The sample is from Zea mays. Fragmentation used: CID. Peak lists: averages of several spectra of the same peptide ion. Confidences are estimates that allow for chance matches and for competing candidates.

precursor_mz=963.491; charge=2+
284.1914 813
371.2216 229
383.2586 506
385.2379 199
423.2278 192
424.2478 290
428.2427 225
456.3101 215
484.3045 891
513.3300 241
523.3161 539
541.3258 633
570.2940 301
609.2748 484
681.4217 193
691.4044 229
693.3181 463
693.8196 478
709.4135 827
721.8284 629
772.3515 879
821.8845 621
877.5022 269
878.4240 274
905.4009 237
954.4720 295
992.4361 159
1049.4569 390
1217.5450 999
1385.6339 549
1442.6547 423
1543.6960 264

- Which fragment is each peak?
  284.19 [b3], 371.22 [internal-IVTG], 383.26 [b4], 423.23 [y3], 456.31 [a5], 484.30 [b5], 513.33 [a6], 523.32 [b6-H2O], 541.33 [b6], 570.29 [y4], 609.27 [y11²⁺], 681.42 [a8], 691.40 [b8-H2O], 693.32 [y13²⁺], 693.82 [y13²⁺ iso1], 709.41 [b8], 721.83 [y14²⁺], 772.35 [y15²⁺], 821.88 [y16²⁺], 877.50 [b10], 878.42 [y17²⁺], 905.40 [y7], 954.47 [precursor-H2O²⁺], 992.44 [y8], 1049.46 [y9], 1217.55 [y11], 1385.63 [y13], 1442.65 [y14], 1543.70 [y15]

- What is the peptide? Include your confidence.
    GIIVTGPAPAGSGYDFFTR (prob. 99%)

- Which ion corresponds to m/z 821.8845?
  m/z 821.8845: y16²⁺, the last 16 residues (VTGPAPAGSGYDFFTR), charge 2+.

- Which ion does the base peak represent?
  The peak at m/z 1217.5450 is the ion y11, which here means the last 11 residues (PAGSGYDFFTR), charge 1+.

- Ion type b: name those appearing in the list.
  b3, b4, b5, b6, b8 and b10.

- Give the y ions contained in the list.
  y3, y4, y7, y8, y9, y11, y13, y14, y15, y16 and y17.